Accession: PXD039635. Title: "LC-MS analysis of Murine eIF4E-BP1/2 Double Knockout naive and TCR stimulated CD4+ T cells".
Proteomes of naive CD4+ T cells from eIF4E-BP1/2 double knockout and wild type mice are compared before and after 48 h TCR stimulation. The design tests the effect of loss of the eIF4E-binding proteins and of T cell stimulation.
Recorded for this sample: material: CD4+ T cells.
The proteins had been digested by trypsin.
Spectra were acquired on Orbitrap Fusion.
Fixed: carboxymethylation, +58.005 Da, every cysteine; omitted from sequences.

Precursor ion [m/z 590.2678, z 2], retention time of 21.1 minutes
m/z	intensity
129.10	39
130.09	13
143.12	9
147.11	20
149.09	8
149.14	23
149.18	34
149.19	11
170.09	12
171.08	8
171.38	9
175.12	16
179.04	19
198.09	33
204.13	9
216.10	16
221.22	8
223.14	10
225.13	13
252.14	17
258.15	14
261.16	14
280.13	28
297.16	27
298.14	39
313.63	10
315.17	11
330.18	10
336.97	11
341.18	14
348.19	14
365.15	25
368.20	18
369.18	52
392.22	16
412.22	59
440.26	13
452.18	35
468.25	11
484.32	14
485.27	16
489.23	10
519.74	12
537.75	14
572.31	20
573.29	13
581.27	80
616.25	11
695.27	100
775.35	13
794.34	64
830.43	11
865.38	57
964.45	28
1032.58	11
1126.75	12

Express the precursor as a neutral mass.
Using (m/z − 1.00728) × 2, the mass is 1178.521 Da.

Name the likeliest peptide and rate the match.
QSVAVNESCGK
Confidence: confident, 99%

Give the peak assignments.
129.10: y(1)-H2O
130.09: y(1)-NH3
147.11: y(1)
198.09: b(2)-H2O
204.13: y(2)
216.10: b(2)
258.15: internal SVA
297.16: b(3)-H2O
298.14: b(3)-NH3
315.17: b(3)
365.15: y(3)
368.20: b(4)-H2O
369.18: b(4)-NH3
452.18: y(4)
468.25: b(5)-NH3
485.27: b(5)
581.27: precursor-H2O 2+
695.27: y(6)
794.34: y(7)
865.38: y(8)
964.45: y(9)

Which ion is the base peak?
The identity of the m/z 695.27 peak is y(6): the last 6 residues (NESCGK), charge 1+.

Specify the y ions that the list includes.
y1, y2, y3, y4, y6, y7, y8 and y9.

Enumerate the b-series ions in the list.
b2, b3 and b5.

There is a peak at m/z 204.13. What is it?
Identity of m/z 204.13: y(2) - the last 2 residues (GK), charge 1+.